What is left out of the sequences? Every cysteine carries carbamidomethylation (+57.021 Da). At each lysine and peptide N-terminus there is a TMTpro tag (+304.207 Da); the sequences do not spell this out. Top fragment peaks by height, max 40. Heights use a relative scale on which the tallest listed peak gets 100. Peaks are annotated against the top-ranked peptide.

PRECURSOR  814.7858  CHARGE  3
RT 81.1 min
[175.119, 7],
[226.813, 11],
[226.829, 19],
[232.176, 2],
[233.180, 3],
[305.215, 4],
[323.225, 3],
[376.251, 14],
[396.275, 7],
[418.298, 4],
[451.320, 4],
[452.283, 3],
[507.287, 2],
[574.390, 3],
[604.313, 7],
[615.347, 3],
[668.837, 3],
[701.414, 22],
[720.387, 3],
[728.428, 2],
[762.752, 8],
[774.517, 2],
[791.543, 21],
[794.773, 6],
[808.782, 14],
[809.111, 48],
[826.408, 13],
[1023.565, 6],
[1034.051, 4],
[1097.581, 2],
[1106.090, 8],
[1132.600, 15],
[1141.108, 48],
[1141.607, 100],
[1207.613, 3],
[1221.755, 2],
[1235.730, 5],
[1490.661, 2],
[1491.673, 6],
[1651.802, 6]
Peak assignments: 175.12 = y1 +R | 791.54 = y4 +ALK | 396.28 = y4++ | 1235.73 = y8 | 1034.05 = y15++ | 376.25 = b1 +A | 507.29 = b2 +M | 1207.61 = b8 | 604.31 = b8++ | 668.84 = b9++ +E | 1651.80 = b12 +LSD | 826.41 = b12++ | 774.52 = y4-NH3 | 808.78 = parent-H2O+++ | 809.11 = parent-NH3+++ | 305.22 = intact tag
Sequence: AMLANMRDELSDALKR
Match probability: 90%
Modifications: only the fixed ones
Chemical formula: C91[13C]14H182N26[15N]4O31S2
Monoisotopic mass: 2441.3380 Da
Mass error: -1.0 ppm
Explained intensity: 36%

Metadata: Digestion: trypsin. Instrument | Orbitrap Fusion Lumos.